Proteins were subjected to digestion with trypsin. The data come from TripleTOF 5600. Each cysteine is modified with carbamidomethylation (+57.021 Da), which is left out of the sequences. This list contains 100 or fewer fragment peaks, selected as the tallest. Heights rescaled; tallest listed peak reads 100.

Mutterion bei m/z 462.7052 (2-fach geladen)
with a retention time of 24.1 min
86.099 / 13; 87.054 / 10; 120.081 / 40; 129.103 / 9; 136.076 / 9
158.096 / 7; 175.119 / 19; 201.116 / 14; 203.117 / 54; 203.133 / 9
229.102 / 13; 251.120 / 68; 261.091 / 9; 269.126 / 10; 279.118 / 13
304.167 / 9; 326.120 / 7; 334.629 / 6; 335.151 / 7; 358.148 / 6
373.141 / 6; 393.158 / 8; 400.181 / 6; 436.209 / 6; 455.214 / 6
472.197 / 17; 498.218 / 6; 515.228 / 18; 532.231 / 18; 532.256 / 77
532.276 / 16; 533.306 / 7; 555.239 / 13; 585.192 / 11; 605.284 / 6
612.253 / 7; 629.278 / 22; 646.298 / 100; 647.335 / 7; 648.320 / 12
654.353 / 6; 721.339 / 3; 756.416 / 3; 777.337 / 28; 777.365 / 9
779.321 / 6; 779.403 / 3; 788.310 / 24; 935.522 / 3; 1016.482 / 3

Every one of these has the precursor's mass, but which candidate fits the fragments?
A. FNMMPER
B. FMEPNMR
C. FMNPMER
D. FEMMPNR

C, sequence FMNPMER. Matched b and y ions: 5 for A, 4 for B, 7 for C and 3 for D.

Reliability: 0.98
Annotation: 175.12 (y1 +R), 304.17 (y2 +E), 532.26 (y4 +PM), 646.30 (y5 +N), 777.34 (y6 +M), 279.12 (b2 +FM), 393.16 (b3 +N), 158.10 (y1-NH3), 515.23 (y4-NH3), 629.28 (y5-NH3), 472.20 (b4-H2O), 251.12 (a2), 229.10 (internal PM), 261.09 (internal ME), 358.15 (internal PME), 87.05 (N immonium), 120.08 (F immonium)